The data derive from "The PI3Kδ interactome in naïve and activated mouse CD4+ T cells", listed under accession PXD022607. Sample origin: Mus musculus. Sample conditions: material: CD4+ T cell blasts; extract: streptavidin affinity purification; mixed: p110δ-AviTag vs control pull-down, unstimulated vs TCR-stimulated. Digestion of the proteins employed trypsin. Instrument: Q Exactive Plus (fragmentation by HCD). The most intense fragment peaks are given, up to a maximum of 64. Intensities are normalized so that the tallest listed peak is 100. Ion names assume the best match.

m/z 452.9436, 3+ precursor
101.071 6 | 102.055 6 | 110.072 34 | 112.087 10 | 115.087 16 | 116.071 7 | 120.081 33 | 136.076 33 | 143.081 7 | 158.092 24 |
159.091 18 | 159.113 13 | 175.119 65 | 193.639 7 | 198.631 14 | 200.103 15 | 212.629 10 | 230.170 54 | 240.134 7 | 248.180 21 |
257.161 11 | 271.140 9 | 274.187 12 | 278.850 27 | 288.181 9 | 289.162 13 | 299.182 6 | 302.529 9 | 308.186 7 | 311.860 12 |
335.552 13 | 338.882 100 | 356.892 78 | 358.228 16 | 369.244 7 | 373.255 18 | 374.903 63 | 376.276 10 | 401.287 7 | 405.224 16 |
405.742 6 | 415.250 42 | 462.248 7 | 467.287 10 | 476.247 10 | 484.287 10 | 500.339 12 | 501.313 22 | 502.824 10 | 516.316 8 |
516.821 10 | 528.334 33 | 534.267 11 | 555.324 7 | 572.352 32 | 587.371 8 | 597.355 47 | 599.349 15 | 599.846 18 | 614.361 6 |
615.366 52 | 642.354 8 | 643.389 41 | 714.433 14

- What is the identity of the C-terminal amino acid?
  Residue: arginine (R).

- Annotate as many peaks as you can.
    175.119 y1 +R
  274.187 y2 +V
  373.255 y3 +V
  501.313 y4 +Q
  572.352 y5 +A
  643.389 y6 +A
  358.228 b1 +[+229.1629]-Q
  415.250 b2 +G
  528.334 b3 +L
  615.366 b4 +S
  714.433 b5 +V
  158.092 y1-NH3
  257.161 y2-NH3
  484.287 y4-NH3
  555.324 y5-NH3
  597.355 b4-H2O
  500.339 a3
  587.371 a4
  271.140 int. AAQ
  101.071 imm Q
  112.087 imm R-NH3
  230.170 tag ion

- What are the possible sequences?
  [+229.1629]-QGLSVAAQVVR - 99%

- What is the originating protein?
  DNA polymerase alpha subunit B (Pola2, P33611), residues 589 to 599.

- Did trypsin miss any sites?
  Missed cleavages: none.